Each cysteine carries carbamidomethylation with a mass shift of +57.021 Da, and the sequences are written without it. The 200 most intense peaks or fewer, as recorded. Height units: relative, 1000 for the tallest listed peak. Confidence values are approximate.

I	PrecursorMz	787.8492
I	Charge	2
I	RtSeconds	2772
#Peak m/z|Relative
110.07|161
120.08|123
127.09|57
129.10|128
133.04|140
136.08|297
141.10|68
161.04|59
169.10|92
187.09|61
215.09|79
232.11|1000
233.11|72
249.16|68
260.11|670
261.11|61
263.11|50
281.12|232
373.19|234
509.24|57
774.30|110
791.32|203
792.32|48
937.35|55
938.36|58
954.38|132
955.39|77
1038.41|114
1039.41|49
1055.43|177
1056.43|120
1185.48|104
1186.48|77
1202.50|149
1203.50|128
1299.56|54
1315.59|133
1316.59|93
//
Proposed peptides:
1. CVLFTYGGCRGNGN [90%]
Modified residues: only the fixed ones | Molecular formula: C65H99N21O21S2 | Theoretical neutral mass: 1573.6766 Da | Bond coverage: 5 of 13 | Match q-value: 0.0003 | Neutral mass: 1573.684 Da | Specificity: one end was not made by the enzyme | Residues the ladder does not order: C1-V2, G7-N14
Peaks accounted for: y8 at 791.32; y9 at 954.38; y10 at 1055.43; y11 at 1202.50; y12 at 1315.59; b2 at 260.11; b3 at 373.19; y8-NH3 at 774.30; y9-NH3 at 937.35; y10-NH3 at 1038.41; y11-NH3 at 1185.48; a1 at 133.04; a2 at 232.11; Imm-F at 120.08; Imm-Y at 136.08; a2 iso1 at 233.11; b2 iso1 at 261.11; y8 iso1 at 792.32; y9-NH3 iso1 at 938.36; y9 iso1 at 955.39; y10-NH3 iso1 at 1039.41; y10 iso1 at 1056.43; y11-NH3 iso1 at 1186.48; y11 iso1 at 1203.50; y12 iso1 at 1316.59

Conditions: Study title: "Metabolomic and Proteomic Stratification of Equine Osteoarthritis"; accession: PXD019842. Taxonomy: Equus caballus. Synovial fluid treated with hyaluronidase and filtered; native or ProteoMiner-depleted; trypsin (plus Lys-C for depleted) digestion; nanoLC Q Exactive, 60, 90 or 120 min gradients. Experimental condition: material: synovial fluid; extract: ProteoMiner depleted. Proteins were subjected to digestion with trypsin. The measurements were made on Q Exactive.